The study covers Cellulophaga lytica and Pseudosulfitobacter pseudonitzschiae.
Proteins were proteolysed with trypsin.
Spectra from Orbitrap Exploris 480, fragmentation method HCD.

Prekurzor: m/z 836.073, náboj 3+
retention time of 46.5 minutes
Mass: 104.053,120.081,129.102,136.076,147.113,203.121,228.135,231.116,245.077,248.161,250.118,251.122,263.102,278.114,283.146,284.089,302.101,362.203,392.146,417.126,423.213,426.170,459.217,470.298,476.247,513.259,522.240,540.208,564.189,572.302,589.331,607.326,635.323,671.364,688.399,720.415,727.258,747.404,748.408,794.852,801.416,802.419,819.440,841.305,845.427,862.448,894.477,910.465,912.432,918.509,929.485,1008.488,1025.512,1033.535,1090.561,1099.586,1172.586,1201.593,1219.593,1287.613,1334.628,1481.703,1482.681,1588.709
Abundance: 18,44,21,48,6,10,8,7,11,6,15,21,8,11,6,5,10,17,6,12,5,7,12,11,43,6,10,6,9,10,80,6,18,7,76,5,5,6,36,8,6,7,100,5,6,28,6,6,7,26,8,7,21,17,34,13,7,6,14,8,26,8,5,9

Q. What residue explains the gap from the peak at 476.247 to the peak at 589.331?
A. The distance between the peaks is 113.084, which fits the residue mass of leucine or isoleucine (L/I), 113.084.

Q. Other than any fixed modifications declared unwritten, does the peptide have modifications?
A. Nope.

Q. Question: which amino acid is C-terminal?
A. It is lysine (K).

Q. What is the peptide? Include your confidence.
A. MFKDLINYFDEGDVMVLNNTK (confidence 0.99)

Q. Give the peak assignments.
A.
y7+: 819.440
y5+: 589.331
y6+: 688.399
imm Y: 136.076
imm F: 120.081
y4+: 476.247
b6+: 748.408
y10+: 1090.561
b7+: 862.448
y12+: 1334.628
y8+: 918.509
y1-H2O+: 129.102
b8+: 1025.512
a2+: 251.122
imm M: 104.053
b5+: 635.323
y9+: 1033.535
y3+: 362.203
internal NY-CO: 250.118
y11+: 1219.593
internal DEGD: 417.126
y4-NH3+: 459.217
internal KDLI: 470.298
internal NY: 278.114
internal DE: 245.077
internal VM-CO: 203.121
y5-NH3+: 572.302
b4+: 522.240
internal DEG: 302.101
b13+: 1588.709
y13+: 1481.703
internal FD: 263.102
b13++: 794.852
b10+: 1287.613
internal IN: 228.135
internal VM: 231.116
b8-NH3+: 1008.488
b9+: 1172.586
internal YFD: 426.170
y7-NH3+: 802.419
internal NYFD: 540.208
a5+: 607.326
b8++: 513.259
internal FDE: 392.146
b7-NH3+: 845.427
y2+: 248.161
y11-H2O+: 1201.593
y1+: 147.113
internal DEG-H2O: 284.089
b7-NH3++: 423.213
a6+: 720.415

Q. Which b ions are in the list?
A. b4, b5, b6, b7, b8, b9, b10 and b13.

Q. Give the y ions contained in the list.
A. y1, y2, y3, y4, y5, y6, y7, y8, y9, y10, y11, y12 and y13.

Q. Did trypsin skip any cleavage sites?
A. Count: 1. Location: after K3.

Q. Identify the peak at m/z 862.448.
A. m/z 862.448: b7+, the first 7 residues (MFKDLIN), charge 1+.